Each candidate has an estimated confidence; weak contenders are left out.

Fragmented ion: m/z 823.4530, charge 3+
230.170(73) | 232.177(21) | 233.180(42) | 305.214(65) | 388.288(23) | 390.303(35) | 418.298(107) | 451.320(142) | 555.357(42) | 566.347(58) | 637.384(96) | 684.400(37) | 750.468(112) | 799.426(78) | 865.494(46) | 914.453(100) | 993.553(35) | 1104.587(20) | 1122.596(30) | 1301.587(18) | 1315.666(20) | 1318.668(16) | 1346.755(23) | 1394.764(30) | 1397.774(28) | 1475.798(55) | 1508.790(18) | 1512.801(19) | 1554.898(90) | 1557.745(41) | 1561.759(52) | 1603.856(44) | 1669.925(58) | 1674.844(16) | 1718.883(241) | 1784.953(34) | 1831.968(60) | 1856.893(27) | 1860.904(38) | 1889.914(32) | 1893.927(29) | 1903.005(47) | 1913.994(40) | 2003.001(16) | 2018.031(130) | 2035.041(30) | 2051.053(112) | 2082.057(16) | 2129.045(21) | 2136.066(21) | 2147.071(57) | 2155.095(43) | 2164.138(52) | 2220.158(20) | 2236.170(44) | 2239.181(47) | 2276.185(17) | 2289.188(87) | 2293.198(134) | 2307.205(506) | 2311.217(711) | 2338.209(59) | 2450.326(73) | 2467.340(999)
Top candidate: (+304.21)-LHEDDK(+304.21)EQDIADK(+304.21) [99%]
Modified residues: a TMTpro tag on the N-terminus, a TMTpro tag on K6 and a TMTpro tag on K13
Elemental formula: C88[13C]21H177N21[15N]6O36
Theoretical neutral mass: 2467.3376 Da
Precursor mass error: -0.2 ppm
Explained intensity: 36%
Bond coverage: 12 of 12
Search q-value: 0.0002
Order not fixed by the main ion series: none
Peaks accounted for:
mz,ion
1718.883,b9
451.320,y1
2018.031,b12
2051.053,y12
750.468,y4
418.298,b1
914.453,b5
637.384,y3
1554.898,y8
799.426,b4
305.214,cleaved tag
1831.968,b10
566.347,y2
1669.925,y9
1475.798,b7
1903.005,b11
865.494,y5
1603.856,b8
555.357,b2
1913.994,y11
684.400,b3
993.553,y6
390.303,a1
1784.953,y10
1122.596,y7
1346.755,b6
1104.587,y7-H2O

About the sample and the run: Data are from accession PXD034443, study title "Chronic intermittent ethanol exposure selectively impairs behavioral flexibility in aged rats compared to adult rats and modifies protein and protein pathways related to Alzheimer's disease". This one is from Rattus norvegicus. Proteolytic enzyme: trypsin. Instrument for these spectra: Q Exactive HF.